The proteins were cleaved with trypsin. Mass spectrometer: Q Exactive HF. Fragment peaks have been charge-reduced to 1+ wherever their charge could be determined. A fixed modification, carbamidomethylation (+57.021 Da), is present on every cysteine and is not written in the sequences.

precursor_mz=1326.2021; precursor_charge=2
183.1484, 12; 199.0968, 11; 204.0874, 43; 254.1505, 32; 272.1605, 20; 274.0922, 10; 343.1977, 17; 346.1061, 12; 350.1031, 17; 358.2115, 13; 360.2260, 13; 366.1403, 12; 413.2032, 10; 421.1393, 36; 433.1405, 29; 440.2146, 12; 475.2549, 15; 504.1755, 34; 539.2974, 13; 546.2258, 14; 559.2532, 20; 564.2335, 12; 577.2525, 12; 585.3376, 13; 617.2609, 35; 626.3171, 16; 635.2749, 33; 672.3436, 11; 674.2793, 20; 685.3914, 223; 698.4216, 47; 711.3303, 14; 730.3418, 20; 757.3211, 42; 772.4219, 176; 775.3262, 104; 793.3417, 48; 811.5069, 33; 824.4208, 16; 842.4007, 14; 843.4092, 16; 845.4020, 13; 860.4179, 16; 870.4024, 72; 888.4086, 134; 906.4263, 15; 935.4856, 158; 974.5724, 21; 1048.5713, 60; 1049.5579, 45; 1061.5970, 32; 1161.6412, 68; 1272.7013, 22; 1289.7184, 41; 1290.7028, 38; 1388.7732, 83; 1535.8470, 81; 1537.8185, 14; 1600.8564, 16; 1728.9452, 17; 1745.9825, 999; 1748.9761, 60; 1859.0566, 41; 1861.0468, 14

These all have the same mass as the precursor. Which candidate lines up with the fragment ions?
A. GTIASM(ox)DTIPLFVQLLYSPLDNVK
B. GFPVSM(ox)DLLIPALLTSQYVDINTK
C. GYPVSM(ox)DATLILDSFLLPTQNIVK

Pick A, GTIASM(ox)DTIPLFVQLLYSPLDNVK. The b and y ion matches total 16 for A, 1 for B and 0 for C.

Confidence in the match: 99%
Ion assignments:
254.15: b3-H2O
272.16: b3
343.20: b4
350.10: SM(ox)D internal
358.21: PLF internal
360.23: y3
413.20: SPLD internal
421.14: ASM(ox)D internal
440.21: PLDN internal
475.25: y4
559.25: b6-H2O
585.34: PLFVQ internal
674.28: b7-H2O
685.39: y6
698.42: PLFVQL internal
772.42: y7
775.33: b8-H2O
793.34: b8
888.41: b9-H2O
906.43: b9
935.49: y8
1048.57: y9
1161.64: y10
1272.70: y11-NH3
1289.72: y11
1388.77: y12
1535.85: y13
1728.95: y15-NH3
1745.98: y15
1859.06: y16